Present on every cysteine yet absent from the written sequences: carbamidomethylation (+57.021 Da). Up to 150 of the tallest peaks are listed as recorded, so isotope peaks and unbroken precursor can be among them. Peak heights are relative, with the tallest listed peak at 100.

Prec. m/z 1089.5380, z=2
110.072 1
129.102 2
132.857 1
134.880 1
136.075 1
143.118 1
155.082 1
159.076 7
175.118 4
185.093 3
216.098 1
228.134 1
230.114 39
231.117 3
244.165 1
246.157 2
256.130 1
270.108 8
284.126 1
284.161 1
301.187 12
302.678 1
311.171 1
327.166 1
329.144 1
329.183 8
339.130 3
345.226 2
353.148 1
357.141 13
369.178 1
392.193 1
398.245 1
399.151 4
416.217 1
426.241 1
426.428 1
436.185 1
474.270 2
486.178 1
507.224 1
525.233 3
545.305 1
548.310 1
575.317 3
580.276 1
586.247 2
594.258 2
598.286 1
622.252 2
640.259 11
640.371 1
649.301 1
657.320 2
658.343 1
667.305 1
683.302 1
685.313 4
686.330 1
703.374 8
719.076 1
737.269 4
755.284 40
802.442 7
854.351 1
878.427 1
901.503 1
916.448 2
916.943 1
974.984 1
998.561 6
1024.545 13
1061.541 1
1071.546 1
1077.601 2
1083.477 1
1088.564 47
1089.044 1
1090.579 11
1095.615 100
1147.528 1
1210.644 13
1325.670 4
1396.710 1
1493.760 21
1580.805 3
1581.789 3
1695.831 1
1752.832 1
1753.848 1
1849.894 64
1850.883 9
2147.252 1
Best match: TGAVPGDSPADDPPVVQTEVAR
P(correct): 0.99
Not ruled out: none in contention
Chemical formula: C92H148N26O35 | Error: +0.6 ppm | Share of listed intensity explained: 69% | Source protein: VWFA domain-containing protein (LOC100838814, I1I6Z5) | Protein positions: 331-352 | Protein's organism: Brachypodium distachyon | Observed mass: 2177.061 Da
Peaks accounted for:
155.082	int PG
159.076	b2
175.118	y1
185.093	int SP
228.134	int VQ
230.114	b3
231.117	b3 M+1
246.157	y2
256.130	int SPA
270.108	int PGD
284.126	int PAD
301.187	a4
311.171	b4-H2O
329.183	b4
345.226	y3
357.141	int PGDS
369.178	int VPGD
399.151	int PADD
474.270	y4
525.233	int PGDSPA
575.317	y5
580.276	b7-H2O
598.286	b7
657.320	a8
667.305	b8-H2O
685.313	b8
703.374	y6
802.442	y7
901.503	y8
916.448	y18-H2O++
916.943	y18-H2O++ M+1
974.984	y19++
998.561	y9
1077.601	y10-H2O
1095.615	y10
1210.644	y11
1325.670	y12
1396.710	y13
1493.760	y14
1580.805	y15
1695.831	y16
1752.832	y17
1753.848	y17 M+1
1849.894	y18
1850.883	y18 M+1

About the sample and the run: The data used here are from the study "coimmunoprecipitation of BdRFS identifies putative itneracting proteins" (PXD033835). Organism: Brachypodium distachyon. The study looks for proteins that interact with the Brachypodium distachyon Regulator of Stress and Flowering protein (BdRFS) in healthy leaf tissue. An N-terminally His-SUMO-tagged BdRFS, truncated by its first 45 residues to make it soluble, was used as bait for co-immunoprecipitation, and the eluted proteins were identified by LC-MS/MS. Sample conditions: material: leaf; health: healthy; extract: co-immunoprecipitation eluate, in-gel trypsin digest. Digested with trypsin. Analysis was carried out on Q Exactive HF. These are deconvoluted peaks, so an ion of higher charge, the precursor included, can appear at its 1+ m/z.